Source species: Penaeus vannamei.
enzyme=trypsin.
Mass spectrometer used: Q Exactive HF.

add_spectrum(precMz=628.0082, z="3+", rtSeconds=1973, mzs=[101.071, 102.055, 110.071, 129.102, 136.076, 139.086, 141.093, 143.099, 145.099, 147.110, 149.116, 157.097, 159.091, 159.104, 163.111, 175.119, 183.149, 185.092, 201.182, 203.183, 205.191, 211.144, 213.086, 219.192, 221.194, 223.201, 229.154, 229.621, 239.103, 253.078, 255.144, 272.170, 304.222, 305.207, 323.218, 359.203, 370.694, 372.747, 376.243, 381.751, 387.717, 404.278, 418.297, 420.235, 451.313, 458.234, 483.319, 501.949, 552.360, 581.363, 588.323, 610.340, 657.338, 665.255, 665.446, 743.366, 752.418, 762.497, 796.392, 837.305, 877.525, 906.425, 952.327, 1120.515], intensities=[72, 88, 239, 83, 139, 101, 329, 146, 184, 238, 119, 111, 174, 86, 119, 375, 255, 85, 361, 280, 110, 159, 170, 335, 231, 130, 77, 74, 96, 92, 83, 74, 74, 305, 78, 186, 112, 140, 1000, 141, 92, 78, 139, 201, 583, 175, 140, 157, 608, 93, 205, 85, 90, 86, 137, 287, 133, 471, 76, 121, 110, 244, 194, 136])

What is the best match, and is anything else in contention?
[iTRAQ8plex]-APDC[Carbamidomethyl]TGVDPLTK[iTRAQ8plex]
ID confidence: very high, 99%

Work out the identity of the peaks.
mz,ion
451.313,y1
552.360,y2
665.446,y3
762.497,y4
381.751,y4^2
877.525,y5
376.243,b1
588.323,b3
906.425,b6
1120.515,b8
372.747,y4-18^2
305.207,whole tag

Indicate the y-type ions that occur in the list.
y1, y2, y3, y4 and y5.